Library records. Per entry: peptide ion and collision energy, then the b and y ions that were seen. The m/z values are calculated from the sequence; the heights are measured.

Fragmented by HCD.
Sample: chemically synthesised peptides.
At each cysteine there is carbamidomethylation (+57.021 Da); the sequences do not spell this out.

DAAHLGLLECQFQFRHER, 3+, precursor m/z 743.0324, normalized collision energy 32
175.119/162 (y1)
187.071/99 (b2)
258.108/16 (b3)
304.162/17 (y2)
395.167/345 (b4)
441.220/58 (y3)
508.251/118 (b5)
565.273/53 (b6)
574.291/19 (y8^2)
597.322/6 (y4)
654.307/97 (y9^2)
678.357/35 (b7)
718.828/77 (y10^2)
744.390/11 (y5)
775.370/124 (y11^2)
791.441/12 (b8)
831.912/92 (y12^2)
860.423/999 (y13^2)
872.449/14 (y6)
916.965/627 (y14^2)
920.484/11 (b9)
962.468/12 (b16^2)
985.494/102 (y15^2)
1021.013/18 (y16^2)
1208.573/10 (b11)

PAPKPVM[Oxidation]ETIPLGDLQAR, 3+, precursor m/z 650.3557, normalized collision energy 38
169.097/206 (b2)
175.119/71 (y1)
246.152/20 (b5^2)
246.156/20 (y2)
266.150/16 (b3)
369.204/13 (b7^2)
374.215/26 (y3)
394.245/18 (b4)
433.726/16 (b8^2)
435.246/96 (y8^2)
484.250/28 (b9^2)
487.299/315 (y4)
590.366/28 (b6)
602.326/38 (y5)
659.347/371 (y6)
737.401/27 (b7)
772.431/228 (y7)
852.455/74 (b16^2)
866.444/30 (b8)
869.484/999 (y8)
967.492/49 (b9)
982.568/46 (y9)
1080.576/13 (b10)
1083.616/17 (y10)
1212.658/17 (y11)

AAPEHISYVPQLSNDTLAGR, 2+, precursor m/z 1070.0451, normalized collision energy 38
175.119/209 (y1)
232.140/37 (y2)
240.134/132 (b3)
303.178/80 (y3)
369.177/40 (b4)
416.262/86 (y4)
506.236/337 (b5)
517.309/732 (y5)
619.320/215 (b6)
632.336/62 (y6)
706.352/89 (b7)
833.411/110 (y8)
869.415/78 (b8)
946.495/88 (y9)
968.484/88 (b9)
1171.607/999 (y11)
1270.675/226 (y12)
1433.738/125 (y13)
1520.770/453 (y14)

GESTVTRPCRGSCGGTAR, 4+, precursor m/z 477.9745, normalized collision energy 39
175.119/346 (y1)
187.071/282 (b2)
246.156/50 (y2)
393.510/43 (y11^3)
461.247/115 (y5)
479.226/283 (y13^3)
512.249/258 (y14^3)
545.932/255 (y15^3)
574.942/999 (y16^3)
575.267/859 (b6)
589.761/429 (y11^2)
621.277/96 (y6)
708.309/35 (y7)
765.331/116 (y8)

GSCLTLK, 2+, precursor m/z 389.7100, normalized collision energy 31
145.061/417 (b2)
147.113/999 (y1)
260.197/582 (y2)
305.091/85 (b3)
317.683/181 (y5^2)
361.199/75 (y6^2)
361.245/884 (y3)
474.329/859 (y4)
519.223/18 (b5)
634.359/981 (y5)
721.391/20 (y6)

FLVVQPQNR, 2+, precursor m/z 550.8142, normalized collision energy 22
175.119/14 (y1)
257.640/3 (y4^2)
261.160/981 (b2)
289.162/20 (y2)
321.670/61 (y5^2)
360.228/630 (b3)
371.204/59 (y6^2)
417.220/14 (y3)
420.738/310 (y7^2)
459.297/205 (b4)
477.280/63 (y8^2)
514.273/999 (y4)
587.355/185 (b5)
642.332/549 (y5)
684.408/3 (b6)
741.400/655 (y6)
812.466/4 (b7)
840.469/513 (y7)
926.509/2 (b8)
953.553/16 (y8)

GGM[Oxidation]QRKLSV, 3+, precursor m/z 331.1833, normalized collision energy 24
115.050/226 (b2)
118.086/231 (y1)
205.118/163 (y2)
365.732/496 (y6^2)
394.216/174 (b7^2)
437.732/366 (b8^2)
439.250/996 (y7^2)
467.761/999 (y8^2)

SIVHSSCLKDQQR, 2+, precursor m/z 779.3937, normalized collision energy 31
175.119/127 (y1)
201.123/223 (b2)
300.192/38 (b3)
303.178/55 (y2)
431.236/333 (y3)
437.251/210 (b4)
524.283/122 (b5)
546.263/122 (y4)
561.272/62 (y9^2)
629.802/999 (y10^2)
674.358/82 (y5)
679.336/491 (y11^2)
787.442/73 (y6)
947.473/145 (y7)
1012.524/68 (b9)
1034.505/342 (y8)
1121.537/656 (y9)
1127.551/140 (b10)
1258.596/296 (y10)
1357.664/53 (y11)

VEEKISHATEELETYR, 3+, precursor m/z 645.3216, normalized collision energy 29
175.119/202 (y1)
229.118/911 (b2)
338.182/127 (y2)
341.182/27 (y5^2)
358.161/101 (b3)
412.219/355 (b7^2)
439.230/351 (y3)
447.738/231 (b8^2)
486.256/43 (b4)
498.261/203 (b9^2)
520.748/33 (y8^2)
556.267/21 (y9^2)
562.783/171 (b10^2)
568.273/574 (y4)
599.340/53 (b5)
624.796/178 (y10^2)
627.304/387 (b11^2)
668.312/224 (y11^2)
681.357/562 (y5)
683.846/101 (b12^2)
686.372/30 (b6)
724.854/284 (y12^2)
748.367/59 (b13^2)
788.902/358 (y13^2)
798.891/20 (b14^2)
810.399/579 (y6)
823.431/118 (b7)
853.423/999 (y14^2)
894.468/94 (b8)
917.945/440 (y15^2)
939.442/526 (y7)
1040.490/723 (y8)
1111.527/411 (y9)
1248.585/64 (y10)
1253.601/27 (b11)
1335.618/106 (y11)
1448.702/38 (y12)

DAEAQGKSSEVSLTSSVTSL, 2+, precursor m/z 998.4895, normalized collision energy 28
132.102/44 (y1)
187.071/201 (b2)
219.134/265 (y2)
316.114/381 (b3)
320.182/496 (y3)
387.151/281 (b4)
419.250/78 (y4)
502.220/40 (b10^2)
506.282/79 (y5)
515.210/210 (b5)
551.754/142 (b11^2)
572.231/84 (b6)
593.314/87 (y6)
595.270/308 (b12^2)
651.812/248 (b13^2)
694.362/175 (y7)
700.326/103 (b7)
702.336/999 (b14^2)
787.358/186 (b8)
807.446/81 (y8)
874.390/123 (b9)
889.426/393 (b18^2)
894.478/77 (y9)
1003.433/282 (b10)
1102.501/544 (b11)
1189.533/278 (b12)
1302.617/195 (b13)
1403.665/76 (b14)

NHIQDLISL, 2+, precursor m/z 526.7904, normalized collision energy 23
132.102/181 (y1)
219.134/999 (y2)
252.109/20 (b2)
332.218/53 (y3)
361.185/65 (b6^2)
365.193/40 (b3)
417.727/60 (b7^2)
461.243/167 (b8^2)
493.252/26 (b4)
608.279/91 (b5)
721.363/522 (b6)
834.447/892 (b7)
921.479/157 (b8)
938.531/27 (y8)